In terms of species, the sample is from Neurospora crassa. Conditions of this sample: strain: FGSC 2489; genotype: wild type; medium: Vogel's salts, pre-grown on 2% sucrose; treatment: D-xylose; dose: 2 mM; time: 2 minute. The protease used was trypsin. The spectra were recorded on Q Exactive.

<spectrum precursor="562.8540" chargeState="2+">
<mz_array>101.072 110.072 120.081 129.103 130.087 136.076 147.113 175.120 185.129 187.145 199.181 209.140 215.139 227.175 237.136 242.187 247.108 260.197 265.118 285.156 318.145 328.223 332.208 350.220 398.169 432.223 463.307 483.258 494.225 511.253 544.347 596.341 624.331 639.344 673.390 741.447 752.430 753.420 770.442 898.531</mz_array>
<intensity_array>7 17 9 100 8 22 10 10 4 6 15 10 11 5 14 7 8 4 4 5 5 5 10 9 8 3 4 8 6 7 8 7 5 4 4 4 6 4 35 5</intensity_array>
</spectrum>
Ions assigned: 129.103 y1-H2O | 130.087 y1-NH3 | 147.113 y1 | 199.181 a2 | 227.175 b2 | 242.187 y2-H2O | 260.197 y2 | 285.156 internal GNL | 398.169 internal PEGN | 511.253 internal PEGNL | 544.347 y5 | 624.331 internal PEGNLL | 673.390 y6 | 752.430 b7 | 753.420 y7-NH3 | 770.442 y7 | 898.531 y8
Peptide: LLKPEGNLLK
Chance of being right: 99%
Alternative assignments: none
PTMs: none
Elemental formula: C52H93N13O14
Theoretical neutral mass: 1123.6965 Da
Precursor mass error: -2.7 ppm
Matched intensity: 56%
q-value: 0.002
Protein match: Ribosome biogenesis protein NOP53 (NCU05233, Q7S8H5)
Position in protein: 403-412
Order taken from the database: G6-N7